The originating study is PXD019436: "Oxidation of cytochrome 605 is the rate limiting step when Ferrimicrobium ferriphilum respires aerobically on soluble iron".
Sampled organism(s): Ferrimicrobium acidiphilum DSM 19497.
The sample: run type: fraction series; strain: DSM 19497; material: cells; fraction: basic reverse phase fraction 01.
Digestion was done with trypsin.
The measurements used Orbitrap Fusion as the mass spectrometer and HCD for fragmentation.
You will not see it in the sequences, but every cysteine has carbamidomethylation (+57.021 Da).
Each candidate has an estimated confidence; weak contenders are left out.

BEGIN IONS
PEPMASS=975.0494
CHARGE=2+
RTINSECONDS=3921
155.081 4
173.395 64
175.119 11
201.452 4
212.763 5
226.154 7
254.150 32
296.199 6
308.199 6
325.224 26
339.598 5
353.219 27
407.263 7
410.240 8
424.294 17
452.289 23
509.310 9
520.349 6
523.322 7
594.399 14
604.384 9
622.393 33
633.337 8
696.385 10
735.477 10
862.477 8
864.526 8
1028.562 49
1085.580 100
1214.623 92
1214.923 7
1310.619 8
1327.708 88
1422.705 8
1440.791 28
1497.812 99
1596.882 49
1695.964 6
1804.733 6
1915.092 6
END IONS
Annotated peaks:
y(1)+ +R	175.119
y(5)+	633.337
y(9)+	1028.562
y(10)+ +G	1085.580
y(11)+ +E	1214.623
y(12)+ +I	1327.708
y(13)+ +I	1440.791
y(14)+ +G	1497.812
y(15)+ +V	1596.882
y(16)+ +V	1695.964
b(2)+ +GP	155.081
b(3)+ +V	254.150
b(4)+ +V	353.219
b(5)+ +V	452.289
b(6)+ +G	509.310
b(7)+ +I	622.393
b(8)+ +I	735.477
b(9)+ +E	864.526
b(7)-H2O+	604.384
a(3)+	226.154
a(4)+	325.224
a(5)+	424.294
a(7)+	594.399
PVV internal	296.199
What it could be:
1) GPVVVGIIEGPAQVVEMVR	0.99
Modifications: none
Elemental formula: C87H149N23O25S
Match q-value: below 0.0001
Source protein: Nucleoside diphosphate kinase (ndk, A0A0D8FYY3)
Residues: 68-86
Protein's organism: Ferrimicrobium acidiphilum
Order taken from the database: G1-P2, P11-V14, V15-V18